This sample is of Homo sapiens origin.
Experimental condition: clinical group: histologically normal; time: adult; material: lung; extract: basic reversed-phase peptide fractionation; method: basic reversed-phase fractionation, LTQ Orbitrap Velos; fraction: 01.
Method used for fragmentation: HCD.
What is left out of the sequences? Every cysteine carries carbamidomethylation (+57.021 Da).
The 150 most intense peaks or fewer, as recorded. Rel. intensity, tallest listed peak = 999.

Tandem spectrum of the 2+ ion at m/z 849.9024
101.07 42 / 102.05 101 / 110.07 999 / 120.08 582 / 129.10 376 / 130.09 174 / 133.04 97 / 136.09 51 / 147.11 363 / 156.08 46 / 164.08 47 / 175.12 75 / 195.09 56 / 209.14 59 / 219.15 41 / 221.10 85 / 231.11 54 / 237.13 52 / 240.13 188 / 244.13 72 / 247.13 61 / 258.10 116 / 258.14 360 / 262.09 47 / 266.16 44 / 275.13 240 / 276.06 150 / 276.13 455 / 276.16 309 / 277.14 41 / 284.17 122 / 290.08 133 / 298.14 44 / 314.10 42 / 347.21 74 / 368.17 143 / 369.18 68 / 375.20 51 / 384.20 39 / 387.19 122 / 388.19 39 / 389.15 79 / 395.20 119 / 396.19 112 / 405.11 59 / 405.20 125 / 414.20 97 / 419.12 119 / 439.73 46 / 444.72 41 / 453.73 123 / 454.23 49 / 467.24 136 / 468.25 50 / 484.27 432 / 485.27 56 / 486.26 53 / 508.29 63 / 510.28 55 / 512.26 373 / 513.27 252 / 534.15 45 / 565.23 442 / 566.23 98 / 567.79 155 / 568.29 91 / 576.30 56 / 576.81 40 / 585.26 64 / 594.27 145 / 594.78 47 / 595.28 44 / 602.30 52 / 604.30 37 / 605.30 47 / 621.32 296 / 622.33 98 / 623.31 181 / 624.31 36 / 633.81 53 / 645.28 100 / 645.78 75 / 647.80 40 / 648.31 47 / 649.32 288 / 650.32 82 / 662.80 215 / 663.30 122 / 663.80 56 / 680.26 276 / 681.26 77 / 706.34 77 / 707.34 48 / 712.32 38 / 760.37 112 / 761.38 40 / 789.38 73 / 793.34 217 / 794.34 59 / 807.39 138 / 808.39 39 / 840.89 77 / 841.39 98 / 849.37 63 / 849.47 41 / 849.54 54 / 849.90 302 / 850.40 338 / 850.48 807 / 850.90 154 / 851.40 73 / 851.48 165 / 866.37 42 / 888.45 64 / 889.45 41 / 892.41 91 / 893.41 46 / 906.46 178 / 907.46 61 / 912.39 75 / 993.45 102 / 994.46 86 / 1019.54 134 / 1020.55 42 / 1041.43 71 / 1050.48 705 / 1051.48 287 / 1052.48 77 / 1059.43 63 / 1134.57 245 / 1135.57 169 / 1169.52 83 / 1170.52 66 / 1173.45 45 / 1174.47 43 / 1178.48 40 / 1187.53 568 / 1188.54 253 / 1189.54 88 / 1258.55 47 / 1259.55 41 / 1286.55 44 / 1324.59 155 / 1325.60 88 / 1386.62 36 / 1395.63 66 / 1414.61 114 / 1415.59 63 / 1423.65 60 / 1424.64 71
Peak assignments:
147.11  y1
276.16  y2
405.20  y3
565.23  y4
680.26  y5
793.34  y6
892.41  y7
993.45  y8
1050.48  y9
1187.53  y10
594.27  y10++
1324.59  y11
662.80  y11++
276.13  b3
375.20  b4
512.26  b5
649.32  b6
706.34  b7
807.39  b8
906.46  b9
453.73  b9++
1019.54  b10
510.28  b10++
1134.57  b11
567.79  b11++
647.80  b12++
1423.65  b13
712.32  b13++
129.10  y1-H2O
130.09  y1-NH3
258.14  y2-H2O
387.19  y3-H2O
1169.52  y10-H2O
585.26  y10-H2O++
789.38  b8-H2O
888.45  b9-H2O
444.72  b9-H2O++
101.07  a2
347.21  a4
484.27  a5
621.32  a6
840.89  precursor-H2O++
841.39  precursor-NH3++
849.90  precursor++
195.09  internal HG
209.14  internal VH-CO
237.13  internal VH
247.13  internal HH-CO
262.09  internal CE-CO
275.13  internal HH
276.06  internal DC
290.08  internal CE
384.20  internal FVH
389.15  internal LDC
395.20  internal HGTV
405.11  internal DCE
419.12  internal CEE
534.15  internal DCEE
102.05  E immonium
110.07  H immonium
120.08  F immonium
133.04  C(cam) immonium
277.14  b3 isotope
388.19  y3-H2O isotope
454.23  b9++ isotope
485.27  a5 isotope
513.27  b5 isotope
566.23  y4 isotope
568.29  b11++ isotope
594.78  y10++ isotope
595.28  y10++ 2nd isotope
622.33  a6 isotope
648.31  b12++ isotope
650.32  b6 isotope
663.30  y11++ isotope
663.80  y11++ 2nd isotope
681.26  y5 isotope
707.34  b7 isotope
794.34  y6 isotope
808.39  b8 isotope
850.40  precursor++ isotope
850.90  precursor++ 2nd isotope
851.40  precursor++ 3rd isotope
889.45  b9-H2O isotope
893.41  y7 isotope
907.46  b9 isotope
994.46  y8 isotope
1020.55  b10 isotope
1051.48  y9 isotope
1052.48  y9 2nd isotope
1135.57  b11 isotope
1170.52  y10-H2O isotope
1188.54  y10 isotope
1189.54  y10 2nd isotope
1325.60  y11 isotope
Possible identities:
#1 AGFVHHGTVLDCEEK, probability 99%
PTMs: only the fixed ones; Molecular formula: C73H111N21O24S; Explained intensity: 77%; Bond coverage: 12 of 14; Organism: Homo sapiens